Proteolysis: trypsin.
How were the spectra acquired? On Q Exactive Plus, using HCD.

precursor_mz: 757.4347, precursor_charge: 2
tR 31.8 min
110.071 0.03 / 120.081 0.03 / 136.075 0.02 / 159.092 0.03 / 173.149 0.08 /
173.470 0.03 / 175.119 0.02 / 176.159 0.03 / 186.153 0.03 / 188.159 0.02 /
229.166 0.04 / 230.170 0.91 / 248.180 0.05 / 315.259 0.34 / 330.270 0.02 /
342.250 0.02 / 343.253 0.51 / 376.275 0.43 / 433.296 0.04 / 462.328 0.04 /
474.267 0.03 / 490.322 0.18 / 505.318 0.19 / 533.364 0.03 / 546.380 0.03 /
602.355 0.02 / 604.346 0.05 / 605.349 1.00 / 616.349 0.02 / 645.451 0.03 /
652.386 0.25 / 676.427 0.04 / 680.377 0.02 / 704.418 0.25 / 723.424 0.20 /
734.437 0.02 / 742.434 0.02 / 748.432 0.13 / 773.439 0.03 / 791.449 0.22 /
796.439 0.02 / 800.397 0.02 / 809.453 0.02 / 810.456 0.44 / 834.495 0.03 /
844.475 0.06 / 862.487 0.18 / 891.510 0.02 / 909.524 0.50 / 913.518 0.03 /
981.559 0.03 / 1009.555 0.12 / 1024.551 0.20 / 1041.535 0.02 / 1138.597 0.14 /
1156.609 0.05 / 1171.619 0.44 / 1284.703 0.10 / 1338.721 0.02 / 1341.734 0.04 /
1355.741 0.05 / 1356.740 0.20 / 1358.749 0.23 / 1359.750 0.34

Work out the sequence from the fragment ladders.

The precursor is at m/z 757.4347, its charge is 2+, and its neutral mass is 1512.855 Da.

The y series goes from the C-terminus, and its starting value is water plus a proton (19.018):
y1 376.275: +357.257 = K(+229.16)
y2 505.318: +129.043 = E
y3 652.386: +147.068 = F
y4 723.424: +71.038 = A
y5 810.456: +87.032 = S
y6 909.524: +99.068 = V
y7 1024.551: +115.027 = D
y8 1171.619: +147.068 = F
Whole peptide (MH+) minus the last y ion: 342.24 = L/I with the terminal +229.16

The b series is read from the N-terminus and starts from a proton (1.007):
b1 343.253: +342.246 = L/I with the terminal +229.16
b2 490.322: +147.069 = F
b3 605.349: +115.027 = D
b4 704.418: +99.069 = V
b5 791.449: +87.031 = S
b6 862.487: +71.038 = A
b7 1009.555: +147.068 = F
b8 1138.597: +129.042 = E
Subtracting water and the last b ion from MH+: 357.25 = K(+229.16)

Spectrum assigned to (+229.16)-IFDVSAFEK(+229.16) (calc. 1512.859 Da). The steps do not tell L from I, so the letters chosen there are not shown by the ladders.

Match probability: 99%
Explained peaks: y1 376.275, y2 505.318, y3 652.386, y4 723.424, y5 810.456, y6 909.524, y7 1024.551, y8 1171.619, b1 343.253, b2 490.322, b3 605.349, b4 704.418, b5 791.449, b6 862.487, b7 1009.555, b8 1138.597, y6-H2O 891.510, b5-H2O 773.439, b6-H2O 844.475, a1 315.259, a2 462.328, a4 676.427, a6 834.495, a7 981.559, prec-H2O^2 748.432, imm F 120.081, whole tag 230.170